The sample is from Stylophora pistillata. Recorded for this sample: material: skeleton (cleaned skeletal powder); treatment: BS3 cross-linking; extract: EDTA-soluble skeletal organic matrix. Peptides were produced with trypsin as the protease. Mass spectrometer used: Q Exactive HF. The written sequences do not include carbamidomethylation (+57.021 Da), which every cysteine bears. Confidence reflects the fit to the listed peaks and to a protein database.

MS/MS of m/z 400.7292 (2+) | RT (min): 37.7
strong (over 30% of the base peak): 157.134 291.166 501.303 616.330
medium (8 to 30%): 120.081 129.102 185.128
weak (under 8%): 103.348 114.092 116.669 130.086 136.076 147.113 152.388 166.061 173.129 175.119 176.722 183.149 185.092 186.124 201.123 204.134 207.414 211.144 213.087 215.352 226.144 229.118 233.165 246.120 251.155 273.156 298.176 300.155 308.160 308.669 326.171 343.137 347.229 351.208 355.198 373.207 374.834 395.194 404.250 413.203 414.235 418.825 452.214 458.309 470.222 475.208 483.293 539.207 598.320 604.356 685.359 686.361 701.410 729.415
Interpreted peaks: 129.102 [y1-H2O]; 130.086 [y1-NH3]; 147.113 [y1]; 157.134 [a2]; 173.129 [int. IS-CO]; 183.149 [int. PI-CO]; 185.092 [int. DP-CO]; 185.128 [b2]; 186.124 [y2-H2O]; 201.123 [int. IS]; 204.134 [y2]; 211.144 [int. PI]; 213.087 [int. DP]; 229.118 [int. ID]; 251.155 [y5 2+]; 273.156 [y3-H2O]; 291.166 [y3]; 298.176 [int. PIS]; 300.155 [b3]; 308.669 [y6 2+]; 326.171 [int. IDP]; 355.198 [int. PISG]; 404.250 [y4]; 413.203 [int. DPIS]; 483.293 [y5-H2O]; 501.303 [y5]; 598.320 [y6-H2O]; 616.330 [y6]; 729.415 [y7]
Sequences that fit: {"AIDPISGK": "70%", "AIDIPSGK": "5%"}
The peaks leave doubt about the order of one residue pair.